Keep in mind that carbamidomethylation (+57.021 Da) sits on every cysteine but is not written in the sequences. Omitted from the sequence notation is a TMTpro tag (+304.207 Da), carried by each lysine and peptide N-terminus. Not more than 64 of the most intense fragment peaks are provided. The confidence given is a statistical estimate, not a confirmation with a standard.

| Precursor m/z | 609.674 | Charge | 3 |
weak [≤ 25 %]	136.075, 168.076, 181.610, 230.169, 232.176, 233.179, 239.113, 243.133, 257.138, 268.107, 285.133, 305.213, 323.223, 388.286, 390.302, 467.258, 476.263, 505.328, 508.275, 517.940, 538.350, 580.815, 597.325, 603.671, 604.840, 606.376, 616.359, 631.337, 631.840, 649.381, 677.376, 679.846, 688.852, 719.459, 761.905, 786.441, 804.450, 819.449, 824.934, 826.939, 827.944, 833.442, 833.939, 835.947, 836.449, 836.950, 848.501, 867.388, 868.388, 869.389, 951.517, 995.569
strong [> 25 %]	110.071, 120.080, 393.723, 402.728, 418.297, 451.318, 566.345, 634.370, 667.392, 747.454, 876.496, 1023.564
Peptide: ISELEFHTDK - almost certain
Elemental formula: C70[13C]14H133N15[15N]4O25
Calculated monoisotopic mass: 1826.0071 Da
Explained intensity: 79%
Bonds covered: 9 of 9
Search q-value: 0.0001
Observed mass: 1826.000 Da
Order not fixed by the main ion series: none
Fragment annotation:
| m/z | ion |
|---|---|
| 451.318 | y1 |
| 566.345 | y2 |
| 667.392 | y3 |
| 804.450 | y4 |
| 402.728 | y4^2 |
| 951.517 | y5 |
| 476.263 | y5^2 |
| 597.325 | y7^2 |
| 418.297 | b1 |
| 505.328 | b2 |
| 634.370 | b3 |
| 747.454 | b4 |
| 876.496 | b5 |
| 1023.564 | b6 |
| 580.815 | b7^2 |
| 631.337 | b8^2 |
| 688.852 | b9^2 |
| 649.381 | y3-H2O |
| 786.441 | y4-H2O |
| 393.723 | y4-H2O^2 |
| 467.258 | y5-H2O^2 |
| 616.359 | b3-H2O |
| 679.846 | b9-H2O^2 |
| 390.302 | a1 |
| 606.376 | a3 |
| 719.459 | a4 |
| 848.501 | a5 |
| 995.569 | a6 |
| 603.671 | prec-H2O^3 |
| 239.113 | int(HT) |
| 243.133 | int(EL) |
| 257.138 | int(FH-CO) |
| 285.133 | int(FH) |
| 110.071 | Imm-H |
| 120.080 | Imm-F |
| 305.213 | tag ion |
| 631.840 | b8^2 13C |

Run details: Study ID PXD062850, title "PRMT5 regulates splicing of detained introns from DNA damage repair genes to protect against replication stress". This one is from Homo sapiens. Sample conditions: material: Merkel cell carcinoma cells. For digestion, trypsin was used. The fragmentation method was HCD, and the measurements were made on Orbitrap Eclipse.